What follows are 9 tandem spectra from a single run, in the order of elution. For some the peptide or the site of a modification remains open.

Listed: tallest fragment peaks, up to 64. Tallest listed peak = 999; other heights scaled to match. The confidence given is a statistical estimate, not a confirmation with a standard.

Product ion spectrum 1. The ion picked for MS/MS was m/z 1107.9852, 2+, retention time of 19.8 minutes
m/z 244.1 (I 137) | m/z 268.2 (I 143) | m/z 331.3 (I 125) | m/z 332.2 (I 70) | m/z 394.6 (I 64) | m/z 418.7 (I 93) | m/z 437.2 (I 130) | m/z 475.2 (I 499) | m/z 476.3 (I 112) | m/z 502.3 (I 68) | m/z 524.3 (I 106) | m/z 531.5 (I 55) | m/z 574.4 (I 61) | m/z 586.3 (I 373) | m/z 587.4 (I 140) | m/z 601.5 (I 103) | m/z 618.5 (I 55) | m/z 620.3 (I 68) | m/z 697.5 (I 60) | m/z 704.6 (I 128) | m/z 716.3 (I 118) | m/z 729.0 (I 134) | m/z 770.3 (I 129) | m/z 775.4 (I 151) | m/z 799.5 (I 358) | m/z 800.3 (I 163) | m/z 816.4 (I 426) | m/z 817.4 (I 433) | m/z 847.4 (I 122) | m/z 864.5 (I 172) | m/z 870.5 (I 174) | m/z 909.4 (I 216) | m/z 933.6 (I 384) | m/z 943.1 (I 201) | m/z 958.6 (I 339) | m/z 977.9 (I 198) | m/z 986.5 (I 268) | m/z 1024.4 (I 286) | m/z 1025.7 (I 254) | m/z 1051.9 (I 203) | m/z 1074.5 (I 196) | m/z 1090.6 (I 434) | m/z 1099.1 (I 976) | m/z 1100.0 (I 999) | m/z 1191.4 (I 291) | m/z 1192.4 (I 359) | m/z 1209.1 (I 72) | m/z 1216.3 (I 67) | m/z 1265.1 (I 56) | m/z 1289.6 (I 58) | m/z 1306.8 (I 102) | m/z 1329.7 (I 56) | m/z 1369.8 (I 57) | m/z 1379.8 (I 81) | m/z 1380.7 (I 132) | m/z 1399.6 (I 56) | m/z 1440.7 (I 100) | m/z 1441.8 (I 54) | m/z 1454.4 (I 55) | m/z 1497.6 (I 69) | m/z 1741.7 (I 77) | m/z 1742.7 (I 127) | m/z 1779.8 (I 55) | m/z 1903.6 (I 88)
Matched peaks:
244.1  y(2)
331.3  y(3)
437.2  b(3)
475.2  y(5)
476.3  y(5) iso1
524.3  b(4)
775.4  y(8)
909.4  b(8)
943.1  b(18)^2
958.6  y(19)^2
986.5  b(19)^2
1024.4  b(9)
1099.1  precursor-H2O^2
1191.4  y(12)
1289.6  y(13)-NH3
1440.7  b(13)
1441.8  b(13) iso1
1497.6  b(14)
1779.8  b(17)-H2O
Peptide call: WLHSGRGDDASEEGQN[Deamidated]GSSPK (prob. 95%)
Share of listed intensity explained: 35%
Cleavages seen: 10 of 20
Residues the ladder does not order: W1-L2, G5-D8, A10-E13, Q15-N16, G17-S18, P20-K21

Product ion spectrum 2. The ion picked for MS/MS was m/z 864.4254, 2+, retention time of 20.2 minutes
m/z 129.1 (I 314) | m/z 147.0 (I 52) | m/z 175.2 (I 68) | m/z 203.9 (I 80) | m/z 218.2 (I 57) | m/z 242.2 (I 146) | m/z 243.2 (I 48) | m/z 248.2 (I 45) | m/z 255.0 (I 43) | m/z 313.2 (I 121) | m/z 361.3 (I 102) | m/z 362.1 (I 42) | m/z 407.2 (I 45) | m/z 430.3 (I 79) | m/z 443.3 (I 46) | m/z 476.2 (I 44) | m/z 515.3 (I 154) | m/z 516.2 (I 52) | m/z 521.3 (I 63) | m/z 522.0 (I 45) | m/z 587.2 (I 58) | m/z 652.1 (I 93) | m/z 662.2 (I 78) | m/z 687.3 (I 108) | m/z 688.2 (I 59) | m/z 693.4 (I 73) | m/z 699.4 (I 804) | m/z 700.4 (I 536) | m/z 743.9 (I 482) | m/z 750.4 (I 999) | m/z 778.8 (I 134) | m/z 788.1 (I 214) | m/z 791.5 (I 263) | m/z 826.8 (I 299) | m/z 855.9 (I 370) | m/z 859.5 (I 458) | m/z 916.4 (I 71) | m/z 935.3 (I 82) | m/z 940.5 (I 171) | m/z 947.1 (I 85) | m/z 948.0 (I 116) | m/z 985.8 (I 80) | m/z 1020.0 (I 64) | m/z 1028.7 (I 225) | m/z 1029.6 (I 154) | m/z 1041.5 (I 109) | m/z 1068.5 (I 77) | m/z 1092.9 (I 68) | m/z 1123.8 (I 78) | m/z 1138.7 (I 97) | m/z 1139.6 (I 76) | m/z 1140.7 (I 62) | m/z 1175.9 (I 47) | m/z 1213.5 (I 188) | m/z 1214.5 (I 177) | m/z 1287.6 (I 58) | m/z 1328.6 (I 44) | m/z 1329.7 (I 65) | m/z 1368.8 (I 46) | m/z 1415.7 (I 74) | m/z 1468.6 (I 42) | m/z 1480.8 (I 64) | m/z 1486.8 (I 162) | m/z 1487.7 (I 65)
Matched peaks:
129.1  y(1)-H2O
147.0  y(1)
242.2  b(2)
248.2  y(2)
313.2  b(3)
361.3  y(3)
476.2  y(4)
515.3  b(5)
516.2  b(5) iso1
521.3  y(9)^2
587.2  y(5)-H2O
687.3  b(7)
688.2  b(7) iso1
699.4  y(13)-H2O^2
743.9  y(14)^2
791.5  b(15)^2
855.9  precursor-H2O^2
940.5  y(8)
1041.5  y(9)
1213.5  y(11)
1214.5  y(11) iso1
1328.6  y(12)
1415.7  y(13)
1468.6  y(14)-H2O
1480.8  b(14)
1486.8  y(14)
1487.7  y(14) iso1
Peptide call: LKASN[Deamidated]GDTPTHEDLTK (prob. 98%)
Share of listed intensity explained: 46%
Cleavages seen: 10 of 15
Residues the ladder does not order: L1-K2, G6-D7, P9-E12

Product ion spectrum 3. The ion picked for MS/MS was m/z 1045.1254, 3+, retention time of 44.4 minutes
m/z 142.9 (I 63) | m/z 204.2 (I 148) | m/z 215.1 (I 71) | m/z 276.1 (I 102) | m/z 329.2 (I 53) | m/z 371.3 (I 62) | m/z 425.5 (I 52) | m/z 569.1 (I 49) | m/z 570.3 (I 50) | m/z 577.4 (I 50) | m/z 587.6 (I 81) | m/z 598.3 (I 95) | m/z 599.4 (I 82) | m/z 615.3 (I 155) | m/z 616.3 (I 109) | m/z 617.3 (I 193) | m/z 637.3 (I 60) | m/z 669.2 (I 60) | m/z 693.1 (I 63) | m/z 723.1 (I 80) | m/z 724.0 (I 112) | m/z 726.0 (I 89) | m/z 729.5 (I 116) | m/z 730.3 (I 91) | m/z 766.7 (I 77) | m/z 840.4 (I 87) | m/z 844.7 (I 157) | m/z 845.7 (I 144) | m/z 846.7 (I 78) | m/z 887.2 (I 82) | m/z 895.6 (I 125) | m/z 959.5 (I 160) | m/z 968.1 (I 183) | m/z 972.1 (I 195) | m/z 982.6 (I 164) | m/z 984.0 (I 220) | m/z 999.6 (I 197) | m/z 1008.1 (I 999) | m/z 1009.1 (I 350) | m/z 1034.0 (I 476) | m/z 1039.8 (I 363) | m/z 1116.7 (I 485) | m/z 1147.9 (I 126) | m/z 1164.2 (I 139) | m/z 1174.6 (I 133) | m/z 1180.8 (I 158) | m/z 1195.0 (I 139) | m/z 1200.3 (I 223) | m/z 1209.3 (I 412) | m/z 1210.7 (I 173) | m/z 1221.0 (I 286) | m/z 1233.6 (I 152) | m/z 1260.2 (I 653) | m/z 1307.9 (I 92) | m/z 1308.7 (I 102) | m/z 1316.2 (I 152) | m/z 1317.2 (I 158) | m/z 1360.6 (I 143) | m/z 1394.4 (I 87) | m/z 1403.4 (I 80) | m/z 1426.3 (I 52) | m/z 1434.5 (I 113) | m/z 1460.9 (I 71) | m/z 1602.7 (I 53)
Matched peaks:
215.1  b(2)
276.1  y(2)
329.2  b(3)
598.3  b(6)-H2O or y(5)-NH3
615.3  y(5)
617.3  y(10)^2
729.5  y(6)
766.7  y(13)^2
840.4  y(22)^3 or b(23)^3
895.6  y(15)^2
959.5  y(16)^2
1008.1  y(17)^2
1180.8  y(20)^2
1200.3  y(21)-H2O^2
1209.3  y(21)^2
1233.6  y(10)
1260.2  b(23)^2
1308.7  b(24)^2
1316.2  y(23)^2
1403.4  y(25)^2
Peptide call: VDNSSLTGESEPQTRSPDC[Trioxidation]THDNPLETR (prob. 85%) or other (prob. 15%)
Share of listed intensity explained: 40%
Cleavages seen: 14 of 27
Residues the ladder does not order: V1-D2, L6-T7, E9-E11, T14-R15, S16-D18, C19-D22, L25-E26, T27-R28

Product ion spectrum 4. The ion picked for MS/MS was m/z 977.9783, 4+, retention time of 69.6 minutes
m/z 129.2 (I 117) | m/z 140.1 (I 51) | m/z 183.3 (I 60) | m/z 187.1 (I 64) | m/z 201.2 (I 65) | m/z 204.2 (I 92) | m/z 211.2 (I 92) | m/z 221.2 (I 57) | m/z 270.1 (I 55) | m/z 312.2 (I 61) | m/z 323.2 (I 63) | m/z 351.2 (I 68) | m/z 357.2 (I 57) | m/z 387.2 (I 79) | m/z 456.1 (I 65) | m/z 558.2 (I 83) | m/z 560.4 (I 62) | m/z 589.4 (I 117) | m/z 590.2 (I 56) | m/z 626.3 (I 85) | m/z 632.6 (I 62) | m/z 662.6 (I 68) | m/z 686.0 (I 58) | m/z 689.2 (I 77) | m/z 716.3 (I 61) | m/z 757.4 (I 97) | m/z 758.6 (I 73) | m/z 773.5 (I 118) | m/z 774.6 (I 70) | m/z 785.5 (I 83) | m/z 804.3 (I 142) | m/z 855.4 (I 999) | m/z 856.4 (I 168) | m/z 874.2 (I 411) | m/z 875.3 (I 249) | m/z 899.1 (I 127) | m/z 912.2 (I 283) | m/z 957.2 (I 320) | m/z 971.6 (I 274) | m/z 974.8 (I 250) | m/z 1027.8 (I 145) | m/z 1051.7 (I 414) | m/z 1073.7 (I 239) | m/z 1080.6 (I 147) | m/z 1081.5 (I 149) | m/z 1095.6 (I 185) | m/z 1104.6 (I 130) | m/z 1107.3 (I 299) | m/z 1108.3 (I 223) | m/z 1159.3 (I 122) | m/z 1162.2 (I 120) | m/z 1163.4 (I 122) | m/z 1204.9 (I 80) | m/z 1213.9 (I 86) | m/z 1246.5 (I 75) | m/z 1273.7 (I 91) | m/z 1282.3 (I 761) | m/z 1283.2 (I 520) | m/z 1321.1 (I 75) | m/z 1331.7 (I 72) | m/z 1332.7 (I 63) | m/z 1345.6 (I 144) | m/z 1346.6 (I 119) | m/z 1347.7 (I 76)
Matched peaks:
357.2  b(3)
456.1  b(4)
558.2  b(11)^2
560.4  y(4)
626.3  b(6)
686.0  y(19)^3
773.5  b(7)
774.6  b(7) iso1
785.5  y(6)
855.4  y(25)^3
957.2  y(17)^2
1027.8  y(19)^2
1073.7  b(23)-H2O^2
1107.3  y(21)^2
1246.5  b(12)
1282.3  y(25)^2
1331.7  y(26)^2
1345.6  b(13)
1346.6  b(13) iso1
Peptide call: IQDVGLM[Oxidation]PMGGMVPGPVSAAAPASEAAEEEDVPKQKER with an M+1 precursor (prob. 45%) or IQDVGLMPM[Oxidation]GGMVPGPVSAAAPASEAAEEEDVPKQKER with an M+1 precursor (prob. 25%) or IQDVGLMPMGGM[Oxidation]VPGPVSAAAPASEAAEEEDVPKQKER with an M+1 precursor (prob. 15%)
These differ only in where the modification sits.

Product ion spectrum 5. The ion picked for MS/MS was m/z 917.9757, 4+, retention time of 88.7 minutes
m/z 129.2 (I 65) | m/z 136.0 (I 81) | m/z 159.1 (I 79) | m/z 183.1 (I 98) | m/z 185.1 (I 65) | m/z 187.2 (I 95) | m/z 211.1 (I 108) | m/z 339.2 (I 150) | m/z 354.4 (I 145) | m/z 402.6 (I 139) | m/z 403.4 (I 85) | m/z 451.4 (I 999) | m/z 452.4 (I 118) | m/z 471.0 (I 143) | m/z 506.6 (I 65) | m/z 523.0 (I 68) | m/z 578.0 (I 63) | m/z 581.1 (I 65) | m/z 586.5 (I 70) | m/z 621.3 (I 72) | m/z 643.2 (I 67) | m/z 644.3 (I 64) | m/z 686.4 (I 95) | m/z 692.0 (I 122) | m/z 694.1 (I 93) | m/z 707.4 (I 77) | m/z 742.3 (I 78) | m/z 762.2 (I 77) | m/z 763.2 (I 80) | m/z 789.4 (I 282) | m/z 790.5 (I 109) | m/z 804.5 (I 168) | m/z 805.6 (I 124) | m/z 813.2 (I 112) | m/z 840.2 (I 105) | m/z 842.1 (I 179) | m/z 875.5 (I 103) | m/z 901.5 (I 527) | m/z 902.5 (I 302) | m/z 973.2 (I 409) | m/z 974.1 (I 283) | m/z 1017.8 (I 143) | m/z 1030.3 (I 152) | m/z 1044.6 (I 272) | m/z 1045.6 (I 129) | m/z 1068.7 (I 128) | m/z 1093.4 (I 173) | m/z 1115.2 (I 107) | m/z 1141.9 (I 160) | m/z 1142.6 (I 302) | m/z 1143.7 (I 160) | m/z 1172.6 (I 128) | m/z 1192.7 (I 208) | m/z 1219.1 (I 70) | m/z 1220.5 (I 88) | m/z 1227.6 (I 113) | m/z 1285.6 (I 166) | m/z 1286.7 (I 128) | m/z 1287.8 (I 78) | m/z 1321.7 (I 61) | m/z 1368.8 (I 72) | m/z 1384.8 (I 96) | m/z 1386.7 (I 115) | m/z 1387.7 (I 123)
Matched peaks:
185.1  b(2)
354.4  y(7)^2
451.4  y(9)^2
692.0  y(20)^3
707.4  y(7)
804.5  y(8)
875.5  b(10)
901.5  y(9)
902.5  y(9) iso1
973.2  y(19)^2
1044.6  y(21)-H3PO4^2 or b(22)-H2O^2
1093.4  y(21)^2 or y(22)-H3PO4^2
1172.6  b(13)
1192.7  y(23)^2
1285.6  b(14)
1286.7  b(14) iso1
1368.8  b(15)-H2O
1384.8  b(28)^2
1386.7  b(15)
1387.7  b(15) iso1
Peptide call: ALGGSLSSSDSPLLTPLQPGARS[Phospho]PQAAQPPPPLPGAR (prob. 75%) or other (prob. 25%)

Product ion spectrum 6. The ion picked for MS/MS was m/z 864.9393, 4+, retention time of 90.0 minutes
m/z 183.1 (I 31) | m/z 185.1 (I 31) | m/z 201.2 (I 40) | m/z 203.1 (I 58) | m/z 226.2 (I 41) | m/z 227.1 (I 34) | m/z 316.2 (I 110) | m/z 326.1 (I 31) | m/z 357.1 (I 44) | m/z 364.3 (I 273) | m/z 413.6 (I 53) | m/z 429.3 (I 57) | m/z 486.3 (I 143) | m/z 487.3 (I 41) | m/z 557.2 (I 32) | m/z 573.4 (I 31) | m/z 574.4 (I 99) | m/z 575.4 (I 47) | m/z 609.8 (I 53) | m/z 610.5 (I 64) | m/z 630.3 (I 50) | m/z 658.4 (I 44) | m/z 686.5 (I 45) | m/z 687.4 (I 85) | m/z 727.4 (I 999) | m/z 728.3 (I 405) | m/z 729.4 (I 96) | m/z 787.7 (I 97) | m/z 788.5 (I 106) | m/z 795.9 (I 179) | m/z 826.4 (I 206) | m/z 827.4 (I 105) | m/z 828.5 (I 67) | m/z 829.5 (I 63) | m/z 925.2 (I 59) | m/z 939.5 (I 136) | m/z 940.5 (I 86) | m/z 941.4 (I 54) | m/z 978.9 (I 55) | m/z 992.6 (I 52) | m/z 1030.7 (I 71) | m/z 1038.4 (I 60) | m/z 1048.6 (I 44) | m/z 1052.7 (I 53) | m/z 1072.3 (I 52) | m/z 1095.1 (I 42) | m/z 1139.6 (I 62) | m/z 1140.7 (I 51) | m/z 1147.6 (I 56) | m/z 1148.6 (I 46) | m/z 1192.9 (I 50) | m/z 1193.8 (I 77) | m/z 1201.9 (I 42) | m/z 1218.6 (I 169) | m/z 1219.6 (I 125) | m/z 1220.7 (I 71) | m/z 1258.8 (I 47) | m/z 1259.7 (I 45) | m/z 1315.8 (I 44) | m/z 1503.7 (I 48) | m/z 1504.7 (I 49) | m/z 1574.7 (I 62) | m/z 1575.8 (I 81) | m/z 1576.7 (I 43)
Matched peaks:
185.1  b(2)-H2O
203.1  b(2)
316.2  b(3)
364.3  y(8)^2
429.3  b(4)
486.3  y(5)
487.3  y(5) iso1
557.2  b(5)
573.4  y(6)
574.4  b(10)^2
609.8  b(11)^2
630.3  y(7)
727.4  y(8)
728.3  y(8) iso1
787.7  b(15)^2
826.4  y(9)
827.4  y(9) iso1
939.5  y(10)
940.5  y(10) iso1
1030.7  b(19)^2
1052.7  y(11)
1139.6  y(12)
1140.7  y(12) iso1
1147.6  b(10)
1148.6  b(10) iso1
1218.6  b(11)
1219.6  b(11) iso1
1258.8  b(23)^2
1315.8  b(12)
1503.7  b(14)
1504.7  y(29)-H2O^2
1574.7  b(15)
Peptide call: MALLQEFASRAPGMAPQMEQQSLLVPGSPGGQK with an M+2 precursor (prob. 98%)
Share of listed intensity explained: 67%
Cleavages seen: 18 of 32
Residues the ladder does not order: M1-A2, E6-R10, G13-M14, P16-E19, P29-K33

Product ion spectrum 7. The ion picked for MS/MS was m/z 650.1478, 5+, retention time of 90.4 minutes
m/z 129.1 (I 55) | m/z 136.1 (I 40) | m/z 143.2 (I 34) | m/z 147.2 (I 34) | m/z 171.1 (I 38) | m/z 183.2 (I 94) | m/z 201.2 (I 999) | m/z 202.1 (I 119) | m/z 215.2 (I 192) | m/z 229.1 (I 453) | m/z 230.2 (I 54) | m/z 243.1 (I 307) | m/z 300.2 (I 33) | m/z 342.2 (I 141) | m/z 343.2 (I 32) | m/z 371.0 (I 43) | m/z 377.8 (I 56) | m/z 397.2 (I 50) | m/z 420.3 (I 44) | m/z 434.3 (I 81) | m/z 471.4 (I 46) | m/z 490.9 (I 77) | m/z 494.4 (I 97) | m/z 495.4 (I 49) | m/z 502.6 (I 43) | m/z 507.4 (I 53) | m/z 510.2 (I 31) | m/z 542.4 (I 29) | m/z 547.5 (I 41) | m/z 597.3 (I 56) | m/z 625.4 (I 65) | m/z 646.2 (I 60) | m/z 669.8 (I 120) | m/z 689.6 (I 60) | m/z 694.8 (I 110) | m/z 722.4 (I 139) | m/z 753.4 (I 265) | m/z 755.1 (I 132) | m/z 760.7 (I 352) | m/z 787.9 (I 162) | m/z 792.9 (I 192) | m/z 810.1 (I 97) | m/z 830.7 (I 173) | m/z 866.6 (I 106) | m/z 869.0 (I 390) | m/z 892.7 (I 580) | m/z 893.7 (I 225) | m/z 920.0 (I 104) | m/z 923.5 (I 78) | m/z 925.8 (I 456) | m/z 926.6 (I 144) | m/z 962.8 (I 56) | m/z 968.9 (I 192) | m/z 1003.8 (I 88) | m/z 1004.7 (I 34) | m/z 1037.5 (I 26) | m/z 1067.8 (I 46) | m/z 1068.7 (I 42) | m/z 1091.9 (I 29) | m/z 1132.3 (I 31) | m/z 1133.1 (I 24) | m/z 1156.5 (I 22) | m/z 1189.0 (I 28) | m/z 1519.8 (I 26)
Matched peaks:
129.1  y(1)-H2O
147.2  y(1)
201.2  a(2)
229.1  b(2)
243.1  y(2)-NH3
342.2  b(3)
397.2  y(3)
471.4  b(4)
494.4  y(4)
542.4  a(5)
722.4  y(6)
755.1  y(20)^3
760.7  y(13)^2
792.9  y(21)^3
810.1  y(14)^2
830.7  y(22)^3
869.0  y(23)^3
892.7  y(24)^3
923.5  y(8)
925.8  y(25)^3
968.9  y(26)^3
1003.8  y(18)^2
1067.8  y(19)^2
1132.3  y(20)^2
1519.8  y(13)
Peptide call: DLLEVADILEKATQSVPKEEISNNNPHLK with an M+2 precursor (prob. 90%)
Share of listed intensity explained: 64%
Cleavages seen: 17 of 28
Residues the ladder does not order: D1-L2, A12-S15, P17-I21, S22-N23, H27-L28

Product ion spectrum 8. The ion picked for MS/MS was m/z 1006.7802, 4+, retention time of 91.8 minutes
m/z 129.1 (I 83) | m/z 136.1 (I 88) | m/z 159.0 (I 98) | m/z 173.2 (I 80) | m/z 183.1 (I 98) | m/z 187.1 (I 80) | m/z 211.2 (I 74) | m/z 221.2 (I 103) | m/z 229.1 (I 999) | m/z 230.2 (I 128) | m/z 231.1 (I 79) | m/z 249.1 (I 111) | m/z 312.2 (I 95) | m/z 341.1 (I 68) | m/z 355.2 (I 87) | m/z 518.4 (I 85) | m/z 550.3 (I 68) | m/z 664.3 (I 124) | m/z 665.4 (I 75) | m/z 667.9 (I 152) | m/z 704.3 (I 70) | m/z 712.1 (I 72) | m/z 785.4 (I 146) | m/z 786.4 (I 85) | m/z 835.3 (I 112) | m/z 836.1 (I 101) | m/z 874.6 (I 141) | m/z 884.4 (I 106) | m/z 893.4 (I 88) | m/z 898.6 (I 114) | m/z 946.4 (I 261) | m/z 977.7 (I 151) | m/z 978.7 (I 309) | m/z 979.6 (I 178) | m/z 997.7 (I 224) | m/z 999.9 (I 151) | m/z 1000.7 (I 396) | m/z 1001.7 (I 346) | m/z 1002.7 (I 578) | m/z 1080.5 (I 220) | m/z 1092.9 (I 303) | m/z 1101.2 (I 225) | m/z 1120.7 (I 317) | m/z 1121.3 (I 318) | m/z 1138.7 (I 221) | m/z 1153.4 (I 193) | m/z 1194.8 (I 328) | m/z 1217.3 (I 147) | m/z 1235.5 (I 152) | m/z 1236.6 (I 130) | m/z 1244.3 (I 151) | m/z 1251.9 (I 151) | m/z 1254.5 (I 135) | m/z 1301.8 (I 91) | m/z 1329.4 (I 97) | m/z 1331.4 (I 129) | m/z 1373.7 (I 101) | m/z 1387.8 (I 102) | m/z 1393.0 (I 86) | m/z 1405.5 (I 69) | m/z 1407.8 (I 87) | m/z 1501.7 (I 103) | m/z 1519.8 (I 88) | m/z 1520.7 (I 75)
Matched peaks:
136.1  immonium Y
518.4  y(10)^2
550.3  b(5)
664.3  b(6)
835.3  b(15)^2
874.6  b(8)
898.6  y(9)
1000.7  y(19)^2
1080.5  b(21)-H2O^2
1092.9  y(21)^2
1120.7  y(32)^3 or b(10)-H2O
1138.7  b(10)
1194.8  b(34)^3
1235.5  y(24)^2
1393.0  y(27)^2
1407.8  b(13)-H2O
Peptide call: LELGHNPLTYTGEEDGLALPGLRELALDHGSLQALGPR with an M+1 precursor (prob. 90%)
Share of listed intensity explained: 27%
Cleavages seen: 12 of 37
Residues the ladder does not order: L1-H5, P7-L8, T9-Y10, G12-E14, G16-L17, A18-L19, P20-D28, G30-A34, L35-R38

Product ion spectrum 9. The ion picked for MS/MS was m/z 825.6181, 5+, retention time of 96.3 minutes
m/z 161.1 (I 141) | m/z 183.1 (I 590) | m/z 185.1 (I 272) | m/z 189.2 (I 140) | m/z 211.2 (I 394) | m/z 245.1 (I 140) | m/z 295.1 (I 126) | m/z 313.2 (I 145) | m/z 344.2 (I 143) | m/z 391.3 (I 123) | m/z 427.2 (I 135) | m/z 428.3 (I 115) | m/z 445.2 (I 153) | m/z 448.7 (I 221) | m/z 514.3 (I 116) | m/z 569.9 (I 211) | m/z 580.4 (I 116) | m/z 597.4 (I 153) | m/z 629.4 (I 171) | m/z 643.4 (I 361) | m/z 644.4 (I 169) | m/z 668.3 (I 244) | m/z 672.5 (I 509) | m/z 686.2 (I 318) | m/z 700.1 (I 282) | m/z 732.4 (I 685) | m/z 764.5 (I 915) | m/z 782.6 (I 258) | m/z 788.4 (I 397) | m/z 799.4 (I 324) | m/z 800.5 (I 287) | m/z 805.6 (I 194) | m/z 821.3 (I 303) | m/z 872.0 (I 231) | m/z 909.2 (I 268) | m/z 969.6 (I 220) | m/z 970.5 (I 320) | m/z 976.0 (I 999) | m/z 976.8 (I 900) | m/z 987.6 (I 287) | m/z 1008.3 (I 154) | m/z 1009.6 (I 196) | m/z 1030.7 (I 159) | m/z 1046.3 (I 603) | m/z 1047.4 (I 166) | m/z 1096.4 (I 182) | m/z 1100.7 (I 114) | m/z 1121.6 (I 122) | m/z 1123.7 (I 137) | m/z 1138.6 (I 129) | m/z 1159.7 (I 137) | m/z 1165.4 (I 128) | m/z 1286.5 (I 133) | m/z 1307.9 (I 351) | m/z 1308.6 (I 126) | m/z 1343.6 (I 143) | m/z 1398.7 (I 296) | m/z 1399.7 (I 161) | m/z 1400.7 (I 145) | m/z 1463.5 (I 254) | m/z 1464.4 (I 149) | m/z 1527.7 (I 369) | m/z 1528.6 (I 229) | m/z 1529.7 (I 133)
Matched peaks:
161.1  a(2)
189.2  b(2)
245.1  y(4)^2
514.3  b(5)-H2O
580.4  y(10)^2
672.5  y(12)^2
764.5  y(14)^2
788.4  y(7)
872.0  y(23)^3
976.0  y(26)^3
976.8  b(19)-H2O^2
987.6  b(10)
1046.3  y(9)
1047.4  y(9) iso1
1159.7  y(10)
1343.6  y(12)
1463.5  y(26)^2
1527.7  y(14)
1528.6  y(14) iso1
Peptide call: STPVFTPGSLPIPSQPEFSHDIFIPSPSLEEPSDDVKK with an M+2 precursor (prob. 85%) or other (prob. 15%)
Share of listed intensity explained: 40%
Cleavages seen: 10 of 37
Residues the ladder does not order: S1-T2, P3-L10, P11-I12, P13-Q15, P16-I24, P25-S26, P27-S28, P32-D34, D35-K38

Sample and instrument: Organism of origin: Mus musculus. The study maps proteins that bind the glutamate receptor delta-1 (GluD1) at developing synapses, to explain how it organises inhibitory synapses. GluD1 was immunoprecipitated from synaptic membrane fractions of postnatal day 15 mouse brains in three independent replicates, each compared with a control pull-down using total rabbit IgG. Recorded for this sample: strain: Swiss; material: brain synaptic membrane fraction; time: postnatal day 15; extract: immunoprecipitation, on-bead tryptic digest. The digesting enzyme was trypsin. Fragmentation was carried out by HCD, with Orbitrap Fusion Lumos as the instrument. Fragment masses are of low resolution, good to about 0.5 m/z.